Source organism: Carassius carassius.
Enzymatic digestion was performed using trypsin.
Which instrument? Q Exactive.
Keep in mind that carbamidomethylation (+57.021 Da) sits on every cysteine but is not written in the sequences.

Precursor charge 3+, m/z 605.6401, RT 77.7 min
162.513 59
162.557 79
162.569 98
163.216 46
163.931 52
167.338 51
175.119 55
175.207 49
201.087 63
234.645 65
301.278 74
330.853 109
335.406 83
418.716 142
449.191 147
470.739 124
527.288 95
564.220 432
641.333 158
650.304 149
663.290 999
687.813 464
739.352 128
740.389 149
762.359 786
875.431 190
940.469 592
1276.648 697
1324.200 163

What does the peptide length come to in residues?
The peptide has 16 residues.

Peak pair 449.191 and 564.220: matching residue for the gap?
Measured gap 115.029 versus residue mass 115.027: a match to aspartate (D).

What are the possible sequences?
NKTPAEVAELVVDNCR (prob. 99%)

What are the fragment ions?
{"y1": 175.119, "int AE": 201.087, "y3": 449.191, "b9^2+": 470.739, "b10^2+": 527.288, "y4": 564.220, "b6": 641.333, "y5": 663.290, "b7": 740.389, "y6": 762.359, "y7": 875.431, "b9": 940.469}

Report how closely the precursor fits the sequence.
We calculate m/z 605.6404, so the error is -0.4 ppm.

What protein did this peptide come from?
Acidic leucine-rich nuclear phosphoprotein 32 family member (anp32e, A0A6P6RGG9, Carassius auratus), residues 13 to 28.

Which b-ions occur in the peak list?
b6, b7, b9 and b10.